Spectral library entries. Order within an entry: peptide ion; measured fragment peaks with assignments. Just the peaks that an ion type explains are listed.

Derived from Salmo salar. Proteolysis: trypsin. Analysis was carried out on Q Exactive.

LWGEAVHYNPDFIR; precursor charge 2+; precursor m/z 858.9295
• moz:159.091 y:25 assignment:imm W
• moz:175.119 y:31 assignment:y1
• moz:213.087 y:8 assignment:PD internal
• moz:258.108 y:19 assignment:GEA internal
• moz:272.175 y:27 assignment:a2
• moz:300.171 y:23 assignment:b2
• moz:357.189 y:11 assignment:b3
• moz:373.151 y:13 assignment:WGE internal
• moz:435.271 y:57 assignment:y3
• moz:444.187 y:9 assignment:WGEA internal
• moz:486.235 y:7 assignment:b4
• moz:531.262 y:27 assignment:y8(2+)
• moz:557.276 y:7 assignment:b5
• moz:647.350 y:41 assignment:y5
• moz:709.350 y:8 assignment:y12(2+)
• moz:744.370 y:8 assignment:y6-NH3
• moz:761.392 y:46 assignment:y6
• moz:793.394 y:14 assignment:b7
• moz:924.456 y:73 assignment:y7
• moz:1061.515 y:100 assignment:y8
• moz:1160.584 y:29 assignment:y9
• moz:1231.617 y:20 assignment:y10
• moz:1417.689 y:37 assignment:y12
Estimated confidence: confident

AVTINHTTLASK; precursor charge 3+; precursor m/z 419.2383
• moz:159.076 y:4 assignment:AS internal
• moz:171.113 y:33 assignment:b2
• moz:187.144 y:100 assignment:TI-CO internal
• moz:197.129 y:4 assignment:TI-H2O internal
• moz:215.139 y:18 assignment:TI internal
• moz:224.115 y:7 assignment:NH-CO internal
• moz:234.144 y:42 assignment:y2
• moz:252.109 y:21 assignment:NH internal
• moz:305.182 y:23 assignment:y3
• moz:329.179 y:3 assignment:TIN internal
• moz:353.156 y:4 assignment:NHT internal
• moz:370.208 y:8 assignment:y7-H2O(2+)
• moz:379.213 y:11 assignment:y7(2+)
• moz:427.720 y:14 assignment:y8-NH3(2+)
• moz:436.239 y:20 assignment:y8(2+)
• moz:454.201 y:4 assignment:NHTT internal
• moz:484.261 y:4 assignment:y9-NH3(2+)
• moz:519.312 y:19 assignment:y5
• moz:534.298 y:11 assignment:y10-H2O(2+)
• moz:543.302 y:18 assignment:y10(2+)
• moz:602.350 y:4 assignment:y6-H2O
• moz:620.362 y:33 assignment:y6
• moz:739.405 y:9 assignment:y7-H2O
• moz:757.421 y:16 assignment:y7
• moz:853.449 y:10 assignment:y8-H2O
• moz:871.464 y:29 assignment:y8
Estimated confidence: confident